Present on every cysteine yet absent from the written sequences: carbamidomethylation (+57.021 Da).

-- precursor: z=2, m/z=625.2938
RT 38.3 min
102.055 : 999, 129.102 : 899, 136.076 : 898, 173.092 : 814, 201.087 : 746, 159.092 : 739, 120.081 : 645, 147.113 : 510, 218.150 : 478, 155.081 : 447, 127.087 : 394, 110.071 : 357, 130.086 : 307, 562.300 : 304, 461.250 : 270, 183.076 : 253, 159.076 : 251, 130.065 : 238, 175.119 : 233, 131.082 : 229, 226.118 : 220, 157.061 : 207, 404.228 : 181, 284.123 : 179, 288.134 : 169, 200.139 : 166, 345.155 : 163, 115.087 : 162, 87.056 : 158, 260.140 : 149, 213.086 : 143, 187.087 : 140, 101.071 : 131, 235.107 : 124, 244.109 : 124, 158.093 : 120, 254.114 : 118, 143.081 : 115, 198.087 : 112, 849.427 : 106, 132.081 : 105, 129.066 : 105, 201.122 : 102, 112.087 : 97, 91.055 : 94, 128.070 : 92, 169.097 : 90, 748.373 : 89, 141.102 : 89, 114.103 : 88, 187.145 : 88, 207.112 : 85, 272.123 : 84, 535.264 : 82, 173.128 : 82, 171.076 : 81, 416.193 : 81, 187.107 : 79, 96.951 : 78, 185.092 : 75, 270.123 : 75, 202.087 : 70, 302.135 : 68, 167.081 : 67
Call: EAAETWTGWAK - 0.99
Modifications: none
Theoretical neutral mass: 1248.5775 Da
Intensity explained: 59%
Measured neutral mass: 1248.573 Da
Residues whose order the peaks leave open: E1-A2
Fragment annotation: a1 at 102.055; internal AA-CO at 115.087; y1-H2O at 129.102; y1-NH3 at 130.086; internal TG-CO at 131.082; internal AA at 143.081; y1 at 147.113; internal TG at 159.076; immonium W at 159.092; a2 at 173.092; b2-H2O at 183.076; y2-H2O at 200.139; b2 at 201.087; y2-NH3 at 201.122; y2 at 218.150; internal GW at 244.109; b3-H2O at 254.114; internal TW-CO at 260.140; internal TW-H2O at 270.123; b3 at 272.123; internal AET-H2O at 284.123; internal TW at 288.134; internal AET at 302.135; internal WTG at 345.155; y3 at 404.228; internal TGWA at 416.193; y4 at 461.250; y5 at 562.300; y6 at 748.373; y7 at 849.427

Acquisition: Proteins were proteolysed with trypsin. Peptide fragmentation: HCD.